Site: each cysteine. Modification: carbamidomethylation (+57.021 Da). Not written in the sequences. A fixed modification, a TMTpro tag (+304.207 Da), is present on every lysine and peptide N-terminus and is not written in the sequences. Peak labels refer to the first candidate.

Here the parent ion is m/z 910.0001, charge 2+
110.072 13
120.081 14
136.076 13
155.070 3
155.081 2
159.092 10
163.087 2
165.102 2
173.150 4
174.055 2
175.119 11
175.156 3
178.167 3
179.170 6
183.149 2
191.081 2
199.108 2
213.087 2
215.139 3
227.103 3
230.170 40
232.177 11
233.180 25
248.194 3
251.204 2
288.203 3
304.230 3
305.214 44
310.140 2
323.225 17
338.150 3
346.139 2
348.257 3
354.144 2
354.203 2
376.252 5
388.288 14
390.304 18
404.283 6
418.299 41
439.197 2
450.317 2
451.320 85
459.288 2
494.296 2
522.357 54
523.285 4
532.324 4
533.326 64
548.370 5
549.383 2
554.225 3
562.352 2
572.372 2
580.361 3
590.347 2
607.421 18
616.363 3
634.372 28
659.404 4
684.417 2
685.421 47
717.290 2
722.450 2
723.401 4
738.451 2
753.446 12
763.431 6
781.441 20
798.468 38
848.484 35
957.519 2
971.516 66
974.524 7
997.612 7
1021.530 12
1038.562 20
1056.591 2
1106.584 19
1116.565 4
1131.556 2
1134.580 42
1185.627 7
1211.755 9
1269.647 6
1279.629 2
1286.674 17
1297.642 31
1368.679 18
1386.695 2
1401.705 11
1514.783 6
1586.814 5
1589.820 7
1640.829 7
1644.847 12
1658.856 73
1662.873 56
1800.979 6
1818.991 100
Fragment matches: F immonium = 120.081; Y immonium = 136.076; W immonium = 159.092; intact tag = 305.214; internal-FW[Trp->Kynurenin] = 338.150; internal-W[Trp->Kynurenin]Y = 354.144; a1 = 390.304; b1 = 418.299; internal-TFW[Trp->Kynurenin] = 439.197; y1 = 451.320; y2 = 522.357; b2 = 533.326; internal-DTFW[Trp->Kynurenin] = 554.225; b3-H2O = 616.363; b3 = 634.372; y3 = 685.421; a4 = 753.446; b4-H2O = 763.431; b4 = 781.441; y4 = 848.484; b5 = 971.516; y5-NH3 = 1021.530; y5 = 1038.562; a6 = 1106.584; b6-H2O = 1116.565; b6 = 1134.580; y6 = 1185.627; y7-NH3 = 1269.647; b7-H2O = 1279.629; y7 = 1286.674; b7 = 1297.642; b8 = 1368.679; y8 = 1401.705; p = 1818.991
Possible sequences: {"LDTFW[Trp->Kynurenin]YYAK": "90%"}
PTMs: oxidation to kynurenine on W5; Calculated mass: 1817.9849 Da; Matched intensity: 63%; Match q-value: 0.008; Residues the ladder does not order: none

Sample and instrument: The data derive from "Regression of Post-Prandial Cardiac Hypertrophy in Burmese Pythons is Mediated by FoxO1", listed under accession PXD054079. Source species: Python bivittatus. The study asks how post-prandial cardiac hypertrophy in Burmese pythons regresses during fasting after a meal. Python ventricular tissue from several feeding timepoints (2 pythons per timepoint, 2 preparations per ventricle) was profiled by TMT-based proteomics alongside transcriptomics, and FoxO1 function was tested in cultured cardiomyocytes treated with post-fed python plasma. Sample conditions: material: heart ventricle tissue; mixed: pooled feeding timepoints (TMT multiplex). Proteolysis: trypsin. MS/MS acquired on Q Exactive HF-X. Charge deconvolution was applied to those fragments whose charge was readable.